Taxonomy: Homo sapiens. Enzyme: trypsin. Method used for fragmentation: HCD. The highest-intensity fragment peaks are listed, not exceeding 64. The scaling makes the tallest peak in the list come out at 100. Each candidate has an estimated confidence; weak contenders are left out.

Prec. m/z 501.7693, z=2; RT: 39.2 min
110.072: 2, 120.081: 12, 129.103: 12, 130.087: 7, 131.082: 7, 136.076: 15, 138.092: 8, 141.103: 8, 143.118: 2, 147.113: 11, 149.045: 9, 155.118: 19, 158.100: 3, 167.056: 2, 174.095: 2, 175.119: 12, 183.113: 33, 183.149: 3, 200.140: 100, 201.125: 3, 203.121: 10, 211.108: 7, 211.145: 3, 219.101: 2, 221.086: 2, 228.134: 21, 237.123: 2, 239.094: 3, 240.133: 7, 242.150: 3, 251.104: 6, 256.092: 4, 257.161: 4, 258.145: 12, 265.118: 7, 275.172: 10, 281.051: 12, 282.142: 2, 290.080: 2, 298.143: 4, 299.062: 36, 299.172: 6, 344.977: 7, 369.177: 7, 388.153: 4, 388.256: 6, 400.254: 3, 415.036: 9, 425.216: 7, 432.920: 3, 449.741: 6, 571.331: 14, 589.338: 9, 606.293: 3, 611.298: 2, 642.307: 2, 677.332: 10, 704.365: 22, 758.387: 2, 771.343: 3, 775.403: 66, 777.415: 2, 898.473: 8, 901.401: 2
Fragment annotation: 147.11 y1 +K | 275.17 y2 +Q | 589.34 y4 +WK | 704.37 y5 +D | 775.40 y6 +A | 228.13 b2 +[Carbamyl]-AL | 299.17 b3 +A | 129.10 y1-H2O | 130.09 y1-NH3 | 257.16 y2-H2O | 258.15 y2-NH3 | 571.33 y4-H2O | 758.39 y6-NH3 | 200.14 a2
Putative peptide: [Carbamyl]-ALADWKQK - good
Modified residues: carbamylation on the N-terminus | Matched intensity: 47% | Bond coverage: 5 of 7 | From protein: Myosin-15 (MYH15, Q9Y2K3) | Residues: 1444-1451 | Observed mass: 1001.524 Da